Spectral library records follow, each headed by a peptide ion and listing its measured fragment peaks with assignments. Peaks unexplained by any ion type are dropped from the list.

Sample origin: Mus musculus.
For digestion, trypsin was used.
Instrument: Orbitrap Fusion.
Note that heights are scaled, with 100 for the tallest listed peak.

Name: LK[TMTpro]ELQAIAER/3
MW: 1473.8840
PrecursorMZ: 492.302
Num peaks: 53
112.087 2 imm(R-NH3)
157.134 9 int AI-CO
158.093 11 y1-NH3
172.109 6 int QA-CO
173.093 5 int AE-CO
175.119 59 y1
183.077 2 int AE-H2O
185.129 8 int AI
200.104 13 int QA
201.088 14 int AE
215.140 14 int EL-CO
225.124 12 int EL-H2O
242.151 12 int LQ
243.135 4 int EL
256.166 5 int AIA
273.701 6 b2²⁺
287.136 13 y2-NH3
304.163 9 y2
305.216 63 intact tag
313.188 18 int LQA
329.218 2 b3-H2O²⁺
335.189 13 y6-H2O²⁺
338.223 7 b3²⁺
353.183 12 int ELQ-H2O
358.173 20 y3-NH3
371.193 2 int ELQ
375.200 47 y3
384.226 3 int QAIA
385.209 2 int AIAE
442.232 2 int ELQA
471.258 5 y4-NH3
488.285 45 y4
518.401 4 a2
529.369 10 b2-NH3
542.295 3 y5-NH3
544.344 2 int K[TMTpro]E-H2O
546.396 75 b2
559.322 100 y5
562.354 23 int K[TMTpro]E
647.444 17 a3
657.428 5 b3-H2O
669.371 18 y6-H2O
670.355 40 y6-NH3
675.439 80 b3
681.409 5 y9²⁺
687.381 99 y6
760.528 4 a4
788.523 6 b4
800.466 22 y7
803.498 2 int K[TMTpro]ELQ
911.497 6 y8-H2O
912.485 3 y8-NH3
929.508 16 y8
Reliability: 99%